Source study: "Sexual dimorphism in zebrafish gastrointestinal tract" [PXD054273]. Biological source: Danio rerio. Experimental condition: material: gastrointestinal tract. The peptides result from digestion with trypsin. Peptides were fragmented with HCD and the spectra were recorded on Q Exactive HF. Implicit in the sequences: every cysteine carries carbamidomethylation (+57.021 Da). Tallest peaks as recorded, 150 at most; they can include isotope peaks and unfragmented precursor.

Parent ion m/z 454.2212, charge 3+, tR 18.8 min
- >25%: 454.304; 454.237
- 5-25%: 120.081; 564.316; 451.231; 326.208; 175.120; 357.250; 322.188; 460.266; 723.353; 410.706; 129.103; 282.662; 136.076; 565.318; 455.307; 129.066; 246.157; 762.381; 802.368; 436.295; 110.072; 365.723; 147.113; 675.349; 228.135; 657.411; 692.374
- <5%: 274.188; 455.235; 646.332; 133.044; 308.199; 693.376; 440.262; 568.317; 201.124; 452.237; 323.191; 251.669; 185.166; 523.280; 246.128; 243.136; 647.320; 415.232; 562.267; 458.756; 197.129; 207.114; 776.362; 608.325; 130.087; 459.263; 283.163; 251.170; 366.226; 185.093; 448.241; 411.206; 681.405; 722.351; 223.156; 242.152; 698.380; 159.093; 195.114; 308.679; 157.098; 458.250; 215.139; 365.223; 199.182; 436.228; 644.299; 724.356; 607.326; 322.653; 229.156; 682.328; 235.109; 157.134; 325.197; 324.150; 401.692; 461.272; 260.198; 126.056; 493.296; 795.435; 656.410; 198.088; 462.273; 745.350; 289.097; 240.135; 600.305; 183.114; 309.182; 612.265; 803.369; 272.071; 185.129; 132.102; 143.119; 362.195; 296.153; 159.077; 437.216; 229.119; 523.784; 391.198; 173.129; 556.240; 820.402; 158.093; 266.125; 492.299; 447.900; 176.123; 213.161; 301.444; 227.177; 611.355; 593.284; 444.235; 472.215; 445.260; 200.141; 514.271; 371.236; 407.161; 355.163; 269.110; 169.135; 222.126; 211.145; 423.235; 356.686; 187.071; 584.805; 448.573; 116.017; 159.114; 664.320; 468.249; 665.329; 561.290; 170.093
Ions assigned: y1 (175.120); y2 (274.188); y3 (460.266); y5 (646.332); b3 (371.236); b4++ (243.136); b5 (600.305); y1-NH3 (158.093); y3-NH3++ (222.126); b2-H2O (240.135); b4-NH3 (468.249); imm. W (159.093); y1 iso1 (176.123); y3 iso1 (461.272)
Best match: KELNDDGEWVR 0.90
PTMs: none | Chemical formula: C58H89N17O21 | Calculated monoisotopic mass: 1359.6419 Da | Mass error: -0.1 ppm | Backbone bonds with an ion: 7 of 10 | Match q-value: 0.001 | Species: Danio rerio | Neutral mass: 1359.642 Da | Order not fixed by the main ion series: K1-L3, G7-E8